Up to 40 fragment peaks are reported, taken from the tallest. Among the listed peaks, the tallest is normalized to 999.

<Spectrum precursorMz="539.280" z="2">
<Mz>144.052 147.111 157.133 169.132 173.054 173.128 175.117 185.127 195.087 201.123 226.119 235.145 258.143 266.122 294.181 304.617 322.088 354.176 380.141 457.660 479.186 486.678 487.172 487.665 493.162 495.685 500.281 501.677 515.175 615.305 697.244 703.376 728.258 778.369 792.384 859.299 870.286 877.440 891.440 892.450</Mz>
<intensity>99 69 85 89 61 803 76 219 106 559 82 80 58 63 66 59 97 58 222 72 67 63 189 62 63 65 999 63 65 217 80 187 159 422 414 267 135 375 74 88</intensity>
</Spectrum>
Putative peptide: SLVYDPQQK, probability 99%
Source protein: Metastasis-associated protein MTA1 (MTA1, Q13330); Protein positions: 150-158; Species: Homo sapiens; Precursor neutral mass: 1076.545 Da; Peptide ends: one end was not made by the enzyme; Residues whose order the peaks leave open: S1-L2, P6-Q8
Peak identities: 147.111 (y1), 500.281 (y4), 615.305 (y5), 778.369 (y6), 877.440 (y7), 201.123 (b2), 258.143 (y2-NH3), 173.128 (a2), 226.119 (int(PQ)), 354.176 (int(PQQ))

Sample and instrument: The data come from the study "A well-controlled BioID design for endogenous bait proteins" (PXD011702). In terms of species, the sample is from Homo sapiens. Digestion protease: trypsin. Mass spectrometer: Q Exactive. These are deconvoluted peaks, so an ion of higher charge, the precursor included, can appear at its 1+ m/z.